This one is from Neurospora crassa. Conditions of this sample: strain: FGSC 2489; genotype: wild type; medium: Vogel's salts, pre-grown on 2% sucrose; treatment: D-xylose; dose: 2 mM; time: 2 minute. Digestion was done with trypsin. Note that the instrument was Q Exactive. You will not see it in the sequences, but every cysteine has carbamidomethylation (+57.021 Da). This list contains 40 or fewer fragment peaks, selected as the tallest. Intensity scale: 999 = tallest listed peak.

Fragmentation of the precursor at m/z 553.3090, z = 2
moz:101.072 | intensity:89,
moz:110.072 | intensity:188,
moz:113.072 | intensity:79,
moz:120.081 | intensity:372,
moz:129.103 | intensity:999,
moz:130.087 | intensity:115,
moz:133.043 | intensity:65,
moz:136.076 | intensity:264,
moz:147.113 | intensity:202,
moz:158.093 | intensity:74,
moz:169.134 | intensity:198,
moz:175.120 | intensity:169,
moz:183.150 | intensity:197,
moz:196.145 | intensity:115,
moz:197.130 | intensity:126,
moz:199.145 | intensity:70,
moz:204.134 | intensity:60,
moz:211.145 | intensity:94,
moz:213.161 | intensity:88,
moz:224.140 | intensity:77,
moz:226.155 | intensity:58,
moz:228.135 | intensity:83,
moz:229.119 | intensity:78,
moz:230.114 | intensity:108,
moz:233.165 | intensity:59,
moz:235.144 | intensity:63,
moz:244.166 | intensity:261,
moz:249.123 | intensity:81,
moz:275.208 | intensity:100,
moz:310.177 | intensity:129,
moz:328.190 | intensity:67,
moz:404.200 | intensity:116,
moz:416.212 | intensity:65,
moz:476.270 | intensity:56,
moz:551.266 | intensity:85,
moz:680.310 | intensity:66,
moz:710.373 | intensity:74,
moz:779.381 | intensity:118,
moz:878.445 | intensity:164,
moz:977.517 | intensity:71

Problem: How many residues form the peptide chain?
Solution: It has 9 residues.

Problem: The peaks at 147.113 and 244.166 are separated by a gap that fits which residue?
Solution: A residue mass of 97.053, that of proline (P), matches the observed gap of 97.053.

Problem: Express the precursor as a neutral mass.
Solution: The m/z less the proton mass (1.00728), all multiplied by 2, is 1104.603 Da.

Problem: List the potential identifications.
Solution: KVVVEFCPK
How sure: confident, 99%

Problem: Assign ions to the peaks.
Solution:
immonium F 120.081
y1-H2O 129.103
y1-NH3 130.087
immonium C(cam) 133.043
y1 147.113
b2-NH3 211.145
y2-H2O 226.155
y2 244.166
int(VVE-H2O) 310.177
int(VVE) 328.190
y3 404.200
y4 551.266
y5 680.310
y6 779.381
y7 878.445
y8 977.517

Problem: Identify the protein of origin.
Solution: Small ribosomal subunit protein mS35 (rsm24, Q1K5Z0), residues 213 to 221.